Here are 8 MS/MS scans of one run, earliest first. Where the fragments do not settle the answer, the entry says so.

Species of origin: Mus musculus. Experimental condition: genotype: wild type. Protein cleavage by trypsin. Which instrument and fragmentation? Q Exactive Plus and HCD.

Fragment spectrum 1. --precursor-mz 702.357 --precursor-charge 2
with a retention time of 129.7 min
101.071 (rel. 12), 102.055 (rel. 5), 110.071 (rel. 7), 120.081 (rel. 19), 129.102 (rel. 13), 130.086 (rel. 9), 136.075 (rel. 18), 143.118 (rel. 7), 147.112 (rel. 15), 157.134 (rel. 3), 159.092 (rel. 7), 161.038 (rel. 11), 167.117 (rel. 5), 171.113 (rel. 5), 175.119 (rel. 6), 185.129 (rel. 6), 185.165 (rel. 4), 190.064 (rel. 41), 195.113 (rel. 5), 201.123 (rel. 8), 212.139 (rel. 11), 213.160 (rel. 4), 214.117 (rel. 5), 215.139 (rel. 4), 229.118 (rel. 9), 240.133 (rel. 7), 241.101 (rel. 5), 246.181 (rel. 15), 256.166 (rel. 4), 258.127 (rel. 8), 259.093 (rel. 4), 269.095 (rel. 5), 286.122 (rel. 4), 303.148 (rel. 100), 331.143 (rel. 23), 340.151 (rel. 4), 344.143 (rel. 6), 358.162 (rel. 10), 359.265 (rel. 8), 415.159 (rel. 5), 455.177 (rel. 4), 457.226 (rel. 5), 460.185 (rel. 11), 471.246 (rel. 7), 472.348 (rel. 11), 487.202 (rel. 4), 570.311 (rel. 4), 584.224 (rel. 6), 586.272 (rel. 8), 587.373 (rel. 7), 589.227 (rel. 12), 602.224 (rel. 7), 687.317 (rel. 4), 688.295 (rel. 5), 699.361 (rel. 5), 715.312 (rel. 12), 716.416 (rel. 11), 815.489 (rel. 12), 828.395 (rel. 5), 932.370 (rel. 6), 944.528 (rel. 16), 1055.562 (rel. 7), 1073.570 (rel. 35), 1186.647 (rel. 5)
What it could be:
- (+57.02)-C(+57.02)LEEVEDLIVK (leaning, 70%)
What each peak is:
102.055	E immonium
129.102	y1-H2O
130.086	y1-NH3
147.112	y1
185.165	IV-CO internal
190.064	a1
201.123	EV-CO internal
213.160	IV internal
229.118	EV internal
246.181	y2
259.093	EE internal
303.148	a2
331.143	b2
340.151	EEV-H2O internal
344.143	VED internal
358.162	EEV internal
359.265	y3
457.226	VEDL internal
460.185	b3
471.246	LEEV internal
472.348	y4
487.202	EEVE internal
587.373	y5
589.227	b4
688.295	b5
716.416	y6
815.489	y7
932.370	b7
944.528	y8
1055.562	y9-H2O
1073.570	y9
1186.647	y10

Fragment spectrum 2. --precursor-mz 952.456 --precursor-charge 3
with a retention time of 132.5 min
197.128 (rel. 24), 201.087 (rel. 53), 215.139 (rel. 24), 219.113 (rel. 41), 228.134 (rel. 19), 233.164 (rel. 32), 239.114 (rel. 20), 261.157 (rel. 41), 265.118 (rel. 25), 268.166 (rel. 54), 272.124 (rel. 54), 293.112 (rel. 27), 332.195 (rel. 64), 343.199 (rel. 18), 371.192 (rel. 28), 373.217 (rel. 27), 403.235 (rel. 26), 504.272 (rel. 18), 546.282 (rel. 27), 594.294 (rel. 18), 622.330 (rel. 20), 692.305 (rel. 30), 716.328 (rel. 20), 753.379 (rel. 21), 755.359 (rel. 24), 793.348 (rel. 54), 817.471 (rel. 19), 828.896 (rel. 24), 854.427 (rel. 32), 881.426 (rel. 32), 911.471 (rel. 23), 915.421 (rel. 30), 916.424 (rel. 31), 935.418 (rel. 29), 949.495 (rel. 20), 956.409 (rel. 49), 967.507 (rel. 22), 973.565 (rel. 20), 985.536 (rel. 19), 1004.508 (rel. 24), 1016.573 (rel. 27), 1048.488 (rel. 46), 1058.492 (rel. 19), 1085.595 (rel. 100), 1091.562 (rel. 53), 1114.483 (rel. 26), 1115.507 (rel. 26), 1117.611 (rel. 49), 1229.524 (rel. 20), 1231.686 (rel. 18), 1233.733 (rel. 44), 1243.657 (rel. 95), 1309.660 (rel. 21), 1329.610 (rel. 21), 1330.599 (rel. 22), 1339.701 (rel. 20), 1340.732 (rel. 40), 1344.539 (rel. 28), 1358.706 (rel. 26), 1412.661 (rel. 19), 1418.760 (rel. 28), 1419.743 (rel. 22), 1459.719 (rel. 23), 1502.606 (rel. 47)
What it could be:
- AEAVGETLTLPGLVSADN(+0.98)GTYTC(+57.02)EAANK isolated at M+2 (fairly confident, 90%)
What each peak is:
201.087	b2
228.134	AVG internal
261.157	y2
268.166	LPG internal
272.124	b3
332.195	y3
343.199	a4
371.192	b4
403.235	y4
692.305	y6
753.379	b8-H2O
793.348	y7
854.427	b9-H2O
956.409	y8
967.507	b10-H2O
985.536	b10
1114.483	y10
1229.524	y11
1344.539	y12
1502.606	y14

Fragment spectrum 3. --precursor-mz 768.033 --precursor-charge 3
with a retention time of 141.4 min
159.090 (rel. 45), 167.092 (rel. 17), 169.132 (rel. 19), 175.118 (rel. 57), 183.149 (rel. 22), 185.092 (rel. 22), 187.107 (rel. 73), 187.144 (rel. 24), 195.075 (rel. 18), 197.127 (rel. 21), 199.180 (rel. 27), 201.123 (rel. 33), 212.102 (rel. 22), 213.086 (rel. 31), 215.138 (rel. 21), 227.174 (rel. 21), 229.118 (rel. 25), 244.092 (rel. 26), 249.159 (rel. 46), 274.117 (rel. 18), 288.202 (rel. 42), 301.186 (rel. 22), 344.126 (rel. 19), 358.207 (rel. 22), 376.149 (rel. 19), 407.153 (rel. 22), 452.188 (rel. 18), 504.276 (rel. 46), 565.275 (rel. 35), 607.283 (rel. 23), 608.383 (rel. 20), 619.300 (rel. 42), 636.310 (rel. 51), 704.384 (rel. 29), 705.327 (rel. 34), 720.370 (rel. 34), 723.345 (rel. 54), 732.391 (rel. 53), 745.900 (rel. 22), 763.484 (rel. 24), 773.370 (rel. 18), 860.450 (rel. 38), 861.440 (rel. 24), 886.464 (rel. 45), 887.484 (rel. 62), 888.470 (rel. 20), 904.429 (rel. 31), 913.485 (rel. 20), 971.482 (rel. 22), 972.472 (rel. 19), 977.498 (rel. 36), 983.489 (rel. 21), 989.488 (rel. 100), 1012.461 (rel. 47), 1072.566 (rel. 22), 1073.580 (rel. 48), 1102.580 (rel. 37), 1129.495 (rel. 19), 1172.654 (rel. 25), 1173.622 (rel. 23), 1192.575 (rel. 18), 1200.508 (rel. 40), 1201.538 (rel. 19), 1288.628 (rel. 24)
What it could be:
- HQADIASYQDAIQ(+0.98)QLDSELR (leaning, 75%)
- HQADIASYQDAIQQ(+0.98)LDSELR (doubtful, 25%)
Positional isomers that this scan does not fully resolve.
What each peak is (top candidate):
175.118	y1
288.202	y2
407.153	YQD internal
452.188	b4
504.276	y4
565.275	b5
619.300	y5
636.310	b6
705.327	b7-H2O
723.345	b7
732.391	y6
860.450	y7
971.482	y8-H2O
972.472	y8-NH3
983.489	y17(2+)
989.488	y8
1102.580	y9
1129.495	b10
1173.622	y10
1200.508	b11
1288.628	y11

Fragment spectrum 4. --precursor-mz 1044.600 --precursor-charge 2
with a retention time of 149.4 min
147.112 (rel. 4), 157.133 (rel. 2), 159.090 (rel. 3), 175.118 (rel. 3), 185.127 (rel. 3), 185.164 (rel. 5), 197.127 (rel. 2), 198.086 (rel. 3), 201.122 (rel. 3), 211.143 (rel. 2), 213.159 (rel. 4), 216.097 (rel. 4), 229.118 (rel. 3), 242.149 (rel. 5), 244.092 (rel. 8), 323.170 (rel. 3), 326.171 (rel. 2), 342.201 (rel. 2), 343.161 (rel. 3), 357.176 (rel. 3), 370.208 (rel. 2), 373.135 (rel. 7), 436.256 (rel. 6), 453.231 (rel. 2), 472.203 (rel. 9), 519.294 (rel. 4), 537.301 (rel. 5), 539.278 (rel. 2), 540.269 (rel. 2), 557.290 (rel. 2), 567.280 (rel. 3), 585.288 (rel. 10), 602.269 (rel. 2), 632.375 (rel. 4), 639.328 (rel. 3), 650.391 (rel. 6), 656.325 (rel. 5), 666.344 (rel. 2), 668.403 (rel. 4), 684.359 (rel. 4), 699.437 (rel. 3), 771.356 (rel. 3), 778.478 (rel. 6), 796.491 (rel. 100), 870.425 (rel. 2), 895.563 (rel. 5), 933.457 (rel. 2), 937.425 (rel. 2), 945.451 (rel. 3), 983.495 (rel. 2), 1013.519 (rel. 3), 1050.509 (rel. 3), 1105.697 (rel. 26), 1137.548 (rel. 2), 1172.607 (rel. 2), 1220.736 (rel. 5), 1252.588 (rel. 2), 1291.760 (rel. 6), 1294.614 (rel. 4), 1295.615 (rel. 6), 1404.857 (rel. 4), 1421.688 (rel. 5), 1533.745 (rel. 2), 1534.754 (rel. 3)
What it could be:
- LVN(+0.98)QEVLADPLVPPQLTIK (tentative, 55%)
- LVNQ(+0.98)EVLADPLVPPQLTIK (tentative, 40%)
Positional isomers that this scan does not fully resolve.
What each peak is (top candidate):
147.112	y1
157.133	LA-CO internal
185.127	LA internal
185.164	a2
197.127	VP internal
201.122	EV-CO internal
211.143	PL internal
213.159	b2
216.097	N(+0.98)Q-CO internal
229.118	EV internal
242.149	QL internal
244.092	N(+0.98)Q internal
323.170	PPQ internal
326.171	DPL internal
342.201	EVL internal
343.161	VN(+0.98)Q internal
357.176	QEV internal
373.135	N(+0.98)QE internal
436.256	PPQL internal
472.203	VN(+0.98)QE internal
537.301	PPQLT internal
557.290	a5
567.280	b5-H2O
585.288	b5
632.375	PLVPPQ internal
650.391	PPQLTI internal
666.344	b6-H2O
684.359	b6
699.437	y6
778.478	y7-H2O
796.491	y7
895.563	y8
983.495	b9
1105.697	y10
1220.736	y11
1291.760	y12
1404.857	y13

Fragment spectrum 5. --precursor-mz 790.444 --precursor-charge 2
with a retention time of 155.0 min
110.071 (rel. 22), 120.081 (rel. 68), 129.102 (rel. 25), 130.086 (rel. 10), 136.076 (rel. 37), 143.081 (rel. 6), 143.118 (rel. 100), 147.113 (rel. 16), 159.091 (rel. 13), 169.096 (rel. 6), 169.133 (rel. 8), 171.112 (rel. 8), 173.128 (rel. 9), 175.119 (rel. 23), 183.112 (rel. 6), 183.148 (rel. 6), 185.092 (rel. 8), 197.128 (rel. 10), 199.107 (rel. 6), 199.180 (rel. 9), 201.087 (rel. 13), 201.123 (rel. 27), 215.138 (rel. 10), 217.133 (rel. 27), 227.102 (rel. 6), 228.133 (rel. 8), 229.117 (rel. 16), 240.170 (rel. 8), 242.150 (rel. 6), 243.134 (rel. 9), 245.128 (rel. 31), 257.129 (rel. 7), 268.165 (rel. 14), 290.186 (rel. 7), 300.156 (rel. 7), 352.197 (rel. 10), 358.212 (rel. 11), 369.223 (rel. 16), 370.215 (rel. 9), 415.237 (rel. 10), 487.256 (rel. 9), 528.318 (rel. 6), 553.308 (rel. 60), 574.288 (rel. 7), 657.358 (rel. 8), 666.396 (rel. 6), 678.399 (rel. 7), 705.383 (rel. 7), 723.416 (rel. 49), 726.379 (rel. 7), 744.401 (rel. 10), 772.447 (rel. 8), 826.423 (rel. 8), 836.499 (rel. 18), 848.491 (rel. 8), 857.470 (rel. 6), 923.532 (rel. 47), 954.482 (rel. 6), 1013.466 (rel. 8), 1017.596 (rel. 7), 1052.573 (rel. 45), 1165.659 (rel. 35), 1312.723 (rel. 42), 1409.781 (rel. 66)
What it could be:
- (+57.02)-IPFLESLGLPSPPR (leaning, 80%)
What each peak is:
120.081	F immonium
143.118	a1
171.112	b1
173.128	SL-CO internal
175.119	y1
183.112	SL-H2O internal
185.092	PS internal
201.123	SL internal
215.138	LE-CO internal
217.133	PF-CO internal
240.170	a2
243.134	LE internal
245.128	PF internal
268.165	b2
352.197	y3-NH3
358.212	PFL internal
369.223	y3
415.237	b3
487.256	PFLE internal
528.318	b4
553.308	y5
574.288	PFLES internal
657.358	b5
666.396	y6
705.383	y13(2+)
723.416	y7
726.379	b6-H2O
744.401	b6
836.499	y8
857.470	b7
923.532	y9
1052.573	y10
1165.659	y11
1312.723	y12
1409.781	y13

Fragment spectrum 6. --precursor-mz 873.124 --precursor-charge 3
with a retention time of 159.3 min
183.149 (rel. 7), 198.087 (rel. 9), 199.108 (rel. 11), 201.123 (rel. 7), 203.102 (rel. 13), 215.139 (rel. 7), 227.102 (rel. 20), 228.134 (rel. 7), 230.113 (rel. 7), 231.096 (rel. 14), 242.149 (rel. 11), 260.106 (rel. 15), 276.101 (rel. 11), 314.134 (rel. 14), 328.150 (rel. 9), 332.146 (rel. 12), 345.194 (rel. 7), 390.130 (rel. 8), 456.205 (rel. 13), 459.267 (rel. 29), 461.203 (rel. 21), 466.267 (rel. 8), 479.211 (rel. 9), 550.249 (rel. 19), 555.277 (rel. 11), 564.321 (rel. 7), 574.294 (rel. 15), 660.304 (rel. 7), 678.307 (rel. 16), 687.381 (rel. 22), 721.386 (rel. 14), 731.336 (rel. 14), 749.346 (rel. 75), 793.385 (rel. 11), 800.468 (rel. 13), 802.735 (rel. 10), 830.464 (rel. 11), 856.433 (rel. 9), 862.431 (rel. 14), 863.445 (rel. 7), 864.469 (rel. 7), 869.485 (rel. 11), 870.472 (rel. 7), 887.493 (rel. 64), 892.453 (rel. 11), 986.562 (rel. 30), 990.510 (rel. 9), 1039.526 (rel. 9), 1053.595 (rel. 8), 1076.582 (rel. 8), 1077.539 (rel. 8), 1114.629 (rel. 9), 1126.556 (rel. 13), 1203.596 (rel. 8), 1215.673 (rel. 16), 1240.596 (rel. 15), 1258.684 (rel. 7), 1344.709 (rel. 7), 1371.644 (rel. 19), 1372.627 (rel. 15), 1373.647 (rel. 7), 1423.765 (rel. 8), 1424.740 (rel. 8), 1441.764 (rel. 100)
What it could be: unknown

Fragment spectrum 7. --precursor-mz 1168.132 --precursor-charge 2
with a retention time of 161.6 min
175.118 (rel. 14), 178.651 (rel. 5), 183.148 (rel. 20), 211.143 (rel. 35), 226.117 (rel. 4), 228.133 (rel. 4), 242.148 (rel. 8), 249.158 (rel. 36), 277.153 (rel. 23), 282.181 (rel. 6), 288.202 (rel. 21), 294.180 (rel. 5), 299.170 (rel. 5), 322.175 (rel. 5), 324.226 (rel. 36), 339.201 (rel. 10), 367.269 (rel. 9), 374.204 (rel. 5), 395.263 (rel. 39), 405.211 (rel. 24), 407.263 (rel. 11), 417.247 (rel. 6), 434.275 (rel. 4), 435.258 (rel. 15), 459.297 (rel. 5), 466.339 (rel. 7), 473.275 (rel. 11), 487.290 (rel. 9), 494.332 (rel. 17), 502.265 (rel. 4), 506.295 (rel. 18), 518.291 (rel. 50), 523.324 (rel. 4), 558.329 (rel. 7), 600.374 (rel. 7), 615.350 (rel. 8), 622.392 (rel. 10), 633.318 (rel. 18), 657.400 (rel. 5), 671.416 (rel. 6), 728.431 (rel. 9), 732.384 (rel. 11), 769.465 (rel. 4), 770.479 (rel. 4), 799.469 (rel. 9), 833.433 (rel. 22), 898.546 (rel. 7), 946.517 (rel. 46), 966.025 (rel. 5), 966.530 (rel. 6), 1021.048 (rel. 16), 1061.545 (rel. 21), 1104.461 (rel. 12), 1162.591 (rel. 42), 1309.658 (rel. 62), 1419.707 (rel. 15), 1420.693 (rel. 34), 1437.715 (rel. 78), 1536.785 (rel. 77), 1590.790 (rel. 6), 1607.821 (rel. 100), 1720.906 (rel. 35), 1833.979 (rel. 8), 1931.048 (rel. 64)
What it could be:
- YLQPLLAVQFTN(+0.98)LTVDTEIR (confident, 99%)
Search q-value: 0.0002
What each peak is:
175.118	y1
183.148	PL-CO internal
211.143	PL internal
226.117	QP internal
228.133	VQ internal
242.148	LQ internal
249.158	a2
277.153	b2
288.202	y2
299.170	AVQ internal
324.226	PLL internal
339.201	LQP internal
395.263	PLLA internal
405.211	b3
417.247	y3
494.332	PLLAV internal
502.265	b4
518.291	y4
615.350	b5
622.392	PLLAVQ internal
633.318	y5
728.431	b6
732.384	y6
799.469	b7
833.433	y7
946.517	y8
966.025	y17(2+)
966.530	y17(2+)+i
1021.048	y18-H2O(2+)
1061.545	y9
1162.591	y10
1309.658	y11
1419.707	y12-H2O
1420.693	y12-NH3
1437.715	y12
1536.785	y13
1590.790	y14-NH3
1607.821	y14
1720.906	y15
1833.979	y16
1931.048	y17

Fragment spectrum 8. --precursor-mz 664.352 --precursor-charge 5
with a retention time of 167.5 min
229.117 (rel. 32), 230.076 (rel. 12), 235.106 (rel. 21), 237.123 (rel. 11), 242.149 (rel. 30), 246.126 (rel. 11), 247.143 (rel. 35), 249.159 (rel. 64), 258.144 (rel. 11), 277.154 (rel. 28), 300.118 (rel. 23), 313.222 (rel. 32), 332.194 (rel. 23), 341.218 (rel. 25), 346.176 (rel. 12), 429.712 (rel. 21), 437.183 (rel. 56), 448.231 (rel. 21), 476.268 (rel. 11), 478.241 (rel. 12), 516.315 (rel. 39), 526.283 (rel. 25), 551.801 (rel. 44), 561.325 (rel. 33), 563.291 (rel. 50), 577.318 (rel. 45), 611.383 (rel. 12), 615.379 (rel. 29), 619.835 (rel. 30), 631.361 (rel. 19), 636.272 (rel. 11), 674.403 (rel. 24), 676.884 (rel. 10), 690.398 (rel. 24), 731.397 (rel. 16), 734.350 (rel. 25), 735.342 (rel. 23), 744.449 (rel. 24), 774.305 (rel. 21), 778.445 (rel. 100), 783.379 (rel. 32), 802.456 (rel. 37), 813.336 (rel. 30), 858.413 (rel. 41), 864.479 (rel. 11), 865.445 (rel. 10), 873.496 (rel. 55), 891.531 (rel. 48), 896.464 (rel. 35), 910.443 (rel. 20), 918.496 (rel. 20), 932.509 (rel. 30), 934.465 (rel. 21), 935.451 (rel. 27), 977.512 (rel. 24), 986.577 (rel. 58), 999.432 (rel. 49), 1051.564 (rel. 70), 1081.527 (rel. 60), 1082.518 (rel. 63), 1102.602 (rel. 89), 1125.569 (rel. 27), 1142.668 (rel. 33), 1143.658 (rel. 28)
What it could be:
- GHHVAQLDPLGILDADLDSFVPSDLITTIDK isolated at M+2 (fairly confident, 90%)
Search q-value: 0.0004
What each peak is:
300.118	PSD internal
429.712	b8(2+)
476.268	y4
478.241	b9(2+)
526.283	PSDLI internal
551.801	y10(2+)
563.291	b11(2+)
577.318	y5
619.835	b12(2+)
690.398	y6
858.413	b8
918.496	y8
1102.602	y10
1125.569	b11